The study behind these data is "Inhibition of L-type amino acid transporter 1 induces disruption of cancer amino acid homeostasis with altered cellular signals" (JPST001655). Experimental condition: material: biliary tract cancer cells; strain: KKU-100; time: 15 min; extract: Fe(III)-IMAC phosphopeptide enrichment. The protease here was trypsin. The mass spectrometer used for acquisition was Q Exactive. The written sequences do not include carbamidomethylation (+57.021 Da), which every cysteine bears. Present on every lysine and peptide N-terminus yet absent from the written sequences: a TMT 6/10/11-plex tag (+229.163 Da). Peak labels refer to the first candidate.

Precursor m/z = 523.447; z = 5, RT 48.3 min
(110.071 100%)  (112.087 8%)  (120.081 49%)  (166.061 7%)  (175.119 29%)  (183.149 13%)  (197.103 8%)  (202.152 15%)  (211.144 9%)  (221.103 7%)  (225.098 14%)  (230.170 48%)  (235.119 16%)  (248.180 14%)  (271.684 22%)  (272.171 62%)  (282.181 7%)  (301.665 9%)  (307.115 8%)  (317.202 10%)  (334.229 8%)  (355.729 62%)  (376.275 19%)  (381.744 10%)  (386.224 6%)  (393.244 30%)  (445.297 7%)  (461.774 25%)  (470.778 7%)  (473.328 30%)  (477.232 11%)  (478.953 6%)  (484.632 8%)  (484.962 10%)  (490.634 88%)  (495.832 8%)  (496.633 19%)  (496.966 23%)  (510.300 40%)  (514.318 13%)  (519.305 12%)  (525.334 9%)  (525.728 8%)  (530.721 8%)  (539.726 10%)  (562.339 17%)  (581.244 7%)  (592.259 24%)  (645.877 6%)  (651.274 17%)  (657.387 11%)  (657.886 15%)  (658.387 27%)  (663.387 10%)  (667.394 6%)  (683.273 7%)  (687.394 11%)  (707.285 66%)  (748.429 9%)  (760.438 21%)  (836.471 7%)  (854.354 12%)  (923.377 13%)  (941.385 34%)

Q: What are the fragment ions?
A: y1 175.119, y2 272.171, b1 317.202, b2 477.232, b3 592.259, b4 707.285, b5 854.354, b6 941.385, b7++ 539.726, y5-H3PO4++ 393.244, y6-H3PO4++ 461.774, y7-H3PO4++ 510.300, y10-H3PO4++ 645.877, b6-H2O 923.377, b7-H2O++ 530.721, b10-H2O++ 683.273, internal LP-CO 183.149, internal SH-CO 197.103, internal LP 211.144, internal SH 225.098, internal PH 235.119, internal SK 445.297, imm. H 110.071, imm. R-NH3 112.087, imm. F 120.081, intact tag 230.170

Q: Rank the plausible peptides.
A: {"SCDDFSHM(+15.99)GTLPHSKS(+79.97)PR": 0.85, "SCDDFSHM(+15.99)GTLPHS(+79.97)KSPR": 0.10}

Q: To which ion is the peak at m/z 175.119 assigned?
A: The identity of the m/z 175.119 peak is y1: the last residue (R), charge 1+.

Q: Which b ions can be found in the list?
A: b1, b2, b3, b4, b5, b6 and b7.

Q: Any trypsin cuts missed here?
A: The peptide has 1, after K15.

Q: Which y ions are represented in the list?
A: y1 and y2.